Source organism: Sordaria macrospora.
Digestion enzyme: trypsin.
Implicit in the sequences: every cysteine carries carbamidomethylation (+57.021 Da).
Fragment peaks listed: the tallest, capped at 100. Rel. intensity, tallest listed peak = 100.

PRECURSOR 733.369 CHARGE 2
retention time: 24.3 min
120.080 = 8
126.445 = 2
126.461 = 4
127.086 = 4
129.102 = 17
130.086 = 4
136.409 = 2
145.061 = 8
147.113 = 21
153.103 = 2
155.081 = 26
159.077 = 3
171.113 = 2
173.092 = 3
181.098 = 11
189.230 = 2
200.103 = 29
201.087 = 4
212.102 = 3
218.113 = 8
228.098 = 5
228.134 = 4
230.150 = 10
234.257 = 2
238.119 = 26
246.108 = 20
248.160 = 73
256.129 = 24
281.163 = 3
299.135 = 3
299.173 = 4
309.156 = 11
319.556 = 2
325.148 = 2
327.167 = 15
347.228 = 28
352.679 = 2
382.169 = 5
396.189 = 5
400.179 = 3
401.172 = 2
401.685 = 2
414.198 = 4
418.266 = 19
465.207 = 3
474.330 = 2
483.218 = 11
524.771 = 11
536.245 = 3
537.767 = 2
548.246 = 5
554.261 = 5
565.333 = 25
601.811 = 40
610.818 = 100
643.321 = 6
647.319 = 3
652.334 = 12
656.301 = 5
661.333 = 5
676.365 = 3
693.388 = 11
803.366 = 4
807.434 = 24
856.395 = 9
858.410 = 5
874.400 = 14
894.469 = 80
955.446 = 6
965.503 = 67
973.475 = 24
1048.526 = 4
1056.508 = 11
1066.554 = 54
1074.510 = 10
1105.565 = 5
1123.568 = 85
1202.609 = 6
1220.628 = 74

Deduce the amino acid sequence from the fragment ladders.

The 2+ precursor at m/z 733.369 corresponds to a neutral mass of 1464.723 Da.

The y-ion series, read from the C-terminus, with a start of 19.018 (water plus a proton):
y1 147.113: +128.095 = K
y2 248.160: +101.047 = T
y3 347.228: +99.068 = V
y4 418.266: +71.038 = A
y5 565.333: +147.067 = F
y6 693.388: +128.055 = Q
y7 807.434: +114.046 = N
y8 894.469: +87.035 = S
y9 965.503: +71.034 = A
y10 1066.554: +101.051 = T
y11 1123.568: +57.014 = G
y12 1220.628: +97.060 = P
The whole peptide (MH+) lies 245.10 above the last y ion, matching a gap that may be M + N (this step gives no order)

b series | from N-terminus | start H+ (1.007):
b2 145.061: +144.054 = a gap that may be G + S (this step gives no order)
b3 246.108: +101.047 = T
b5 400.179: +154.071 = a gap that may be G + P (this step gives no order)

Reading, N- to C-terminus: [gap 144.054]TPGTASNQFAVTK (unresolved stretches are given as masses).

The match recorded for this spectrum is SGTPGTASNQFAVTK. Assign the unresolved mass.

SG accounts for the 144.054 gap (calc. 144.053).
The peptide's calculated mass is 1464.721 Da.

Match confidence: high, 99%
Peak identities: 120.080 = F immonium, 127.086 = int(PG-CO), 129.102 = y1-H2O, 130.086 = y1-NH3, 145.061 = b2, 147.113 = y1, 155.081 = int(PG), 159.077 = int(GT), 171.113 = int(AV), 173.092 = int(TA), 218.113 = a3, 228.098 = b3-H2O, 230.150 = y2-H2O, 238.119 = int(GTP-H2O), 246.108 = b3, 248.160 = y2, 256.129 = int(GTP), 325.148 = b4-H2O, 327.167 = int(PGTA), 347.228 = y3, 382.169 = b5-H2O, 400.179 = b5, 414.198 = int(PGTAS), 418.266 = y4, 483.218 = b6-H2O, 524.771 = y10-H2O^2, 554.261 = b7-H2O, 565.333 = y5, 601.811 = y12-H2O^2, 610.818 = y12^2, 652.334 = y13-H2O^2, 676.365 = y6-NH3, 693.388 = y6, 807.434 = y7, 894.469 = y8, 965.503 = y9, 1066.554 = y10, 1105.565 = y11-H2O, 1123.568 = y11, 1202.609 = y12-H2O, 1220.628 = y12